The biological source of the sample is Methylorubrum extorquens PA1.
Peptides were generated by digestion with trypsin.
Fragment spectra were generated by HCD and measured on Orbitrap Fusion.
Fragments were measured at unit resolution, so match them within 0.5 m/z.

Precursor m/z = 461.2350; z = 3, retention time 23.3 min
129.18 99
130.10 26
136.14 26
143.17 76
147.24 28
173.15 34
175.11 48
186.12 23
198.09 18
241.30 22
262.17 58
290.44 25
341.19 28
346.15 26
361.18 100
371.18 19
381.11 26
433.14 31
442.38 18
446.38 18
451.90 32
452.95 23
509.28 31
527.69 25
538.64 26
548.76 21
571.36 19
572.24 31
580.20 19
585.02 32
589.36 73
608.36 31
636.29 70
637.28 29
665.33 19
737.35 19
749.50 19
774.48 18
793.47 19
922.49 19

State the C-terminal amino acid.
R (arginine).

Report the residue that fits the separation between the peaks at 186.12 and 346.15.
Between the peaks lies a gap of 160.03, matching cysteine (C) with carbamidomethylation, for which the residue mass is 160.03.

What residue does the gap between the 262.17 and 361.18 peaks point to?
Measured gap 99.01 versus residue mass 99.07: a match to valine (V).

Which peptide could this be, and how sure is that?
KGC[Carbamidomethyl]YVGQEVVSR (confidence 0.99)

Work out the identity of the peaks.
175.11 y1 | 262.17 y2 | 361.18 y3 | 589.36 y5 | 774.48 y7 | 186.12 b2 | 346.15 b3 | 509.28 b4 | 608.36 b5 | 665.33 b6 | 793.47 b7 | 922.49 b8 | 442.38 y4-H2O | 571.36 y5-H2O | 136.14 Y immonium

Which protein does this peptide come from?
Glycine cleavage T protein (Aminomethyl transferase) (TK0001_1129, A0A2N9AK32), residues 181 to 192; it is shared, with other genes numbering 2.

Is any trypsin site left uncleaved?
1, on the C-terminal side of K1.

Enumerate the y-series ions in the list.
y1, y2, y3, y5 and y7.

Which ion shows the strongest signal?
The ion y3 gives the peak at m/z 361.18; it corresponds to the last 3 residues (VSR), charge 1+.